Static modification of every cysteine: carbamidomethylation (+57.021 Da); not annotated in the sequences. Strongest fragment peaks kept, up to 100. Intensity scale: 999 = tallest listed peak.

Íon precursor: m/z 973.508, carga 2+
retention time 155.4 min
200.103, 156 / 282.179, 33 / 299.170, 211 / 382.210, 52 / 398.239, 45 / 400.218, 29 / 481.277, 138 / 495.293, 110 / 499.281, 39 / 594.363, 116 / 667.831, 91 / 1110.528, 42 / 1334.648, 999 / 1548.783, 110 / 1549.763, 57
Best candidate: AQVVTIPGAGFGPGGEGYLR
Match probability: 0.90
Modified residues: none; Formula: C88H136N24O26; Theoretical neutral mass: 1945.0058 Da; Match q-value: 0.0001; Measured neutral mass: 1945.001 Da; Residues the ladder does not order: A1-Q2, P7-R20
Annotation:
1334.648,y14
667.831,y14²⁺
1548.783,y16
200.103,b2
299.170,b3
398.239,b4
499.281,b5
481.277,b5-H2O
594.363,b6-H2O

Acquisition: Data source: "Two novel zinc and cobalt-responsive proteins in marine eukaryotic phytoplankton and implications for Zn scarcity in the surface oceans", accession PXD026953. Conditions of this sample: organism: Thalassiosira pseudonana; strain: CCMP1335; material: whole cells; treatment: zinc added (no cobalt); time: log phase; medium: EDTA-buffered trace metal seawater medium. The digestion used trypsin. Mass spectrometer used: Q Exactive.